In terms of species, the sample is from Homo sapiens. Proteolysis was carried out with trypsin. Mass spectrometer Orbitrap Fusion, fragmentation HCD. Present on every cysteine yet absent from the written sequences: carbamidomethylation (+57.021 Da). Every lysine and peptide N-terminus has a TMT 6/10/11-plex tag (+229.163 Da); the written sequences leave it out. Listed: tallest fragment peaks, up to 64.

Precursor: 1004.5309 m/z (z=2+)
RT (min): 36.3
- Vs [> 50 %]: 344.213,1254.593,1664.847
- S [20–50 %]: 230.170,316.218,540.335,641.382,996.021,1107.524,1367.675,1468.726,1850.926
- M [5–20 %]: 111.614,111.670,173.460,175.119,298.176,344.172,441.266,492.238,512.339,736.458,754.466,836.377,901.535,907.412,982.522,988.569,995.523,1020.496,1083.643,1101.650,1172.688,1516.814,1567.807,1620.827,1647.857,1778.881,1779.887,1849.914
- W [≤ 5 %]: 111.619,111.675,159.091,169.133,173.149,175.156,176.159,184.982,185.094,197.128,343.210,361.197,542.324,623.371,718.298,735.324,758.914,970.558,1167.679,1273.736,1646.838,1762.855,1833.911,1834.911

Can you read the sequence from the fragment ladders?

With m/z 1004.5309 and charge 2+, the precursor has a neutral mass of 2007.047 Da.

The y series is read from the C-terminus and starts from water plus a proton (19.018):
y1 175.119: +156.101 = R
y2 361.197: +186.078 = W
y3 492.238: +131.041 = M
y5 735.324: +243.086 = possibly D + Q, or E + N, or G + W (order not shown)
y6 836.377: +101.053 = T
y7 907.412: +71.035 = A
y8 1020.496: +113.084 = L/I
y9 1107.524: +87.028 = S
y10 1254.593: +147.069 = F
y11 1367.675: +113.082 = L/I
y12 1468.726: +101.051 = T
y13 1567.807: +99.081 = V
y14 1664.847: +97.040 = P
Last y ion to MH+: 343.21 = N with the terminal +229.16

b series (read from the N-terminus; start 1.007, a proton):
b1 344.213: +343.206 = N with the terminal +229.16
b2 441.266: +97.053 = P
b3 540.335: +99.069 = V
b4 641.382: +101.047 = T
b5 754.466: +113.084 = L/I
b6 901.535: +147.069 = F
b7 988.569: +87.034 = S
b8 1101.650: +113.081 = L/I
b9 1172.688: +71.038 = A
b10 1273.736: +101.048 = T
b12 1516.814: +243.078 = possibly D + Q, or E + N (order not shown)
b13 1647.857: +131.043 = M
End of the b ladder to MH+ - H2O: 342.19 = possibly R + W (order not shown)

That gives NPVTLFSLAT<gap 243.078>MWR; these steps do not settle the rest. Any L could be I.

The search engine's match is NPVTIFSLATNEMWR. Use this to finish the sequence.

243.078 Da is NE, whose residues add up to 243.086.
Calculated mass 2007.045 Da; observed 2007.047 Da.

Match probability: 99%
Interpreted peaks: 175.119 (y1), 361.197 (y2), 492.238 (y3), 735.324 (y5), 836.377 (y6), 907.412 (y7), 1020.496 (y8), 1107.524 (y9), 1254.593 (y10), 1367.675 (y11), 1468.726 (y12), 1567.807 (y13), 1664.847 (y14), 344.213 (b1), 441.266 (b2), 540.335 (b3), 641.382 (b4), 754.466 (b5), 901.535 (b6), 988.569 (b7), 1101.650 (b8), 1172.688 (b9), 1273.736 (b10), 1516.814 (b12), 1647.857 (b13), 344.172 (y2-NH3), 718.298 (y5-NH3), 1646.838 (y14-H2O), 623.371 (b4-H2O), 736.458 (b5-H2O), 970.558 (b7-H2O), 1083.643 (b8-H2O), 316.218 (a1), 512.339 (a3), 995.523 (precursor-H2O++), 996.021 (precursor-NH3++), 169.133 (internal-PV-CO), 197.128 (internal-PV), 298.176 (internal-PVT), 159.091 (W immonium), 230.170 (cleaved tag)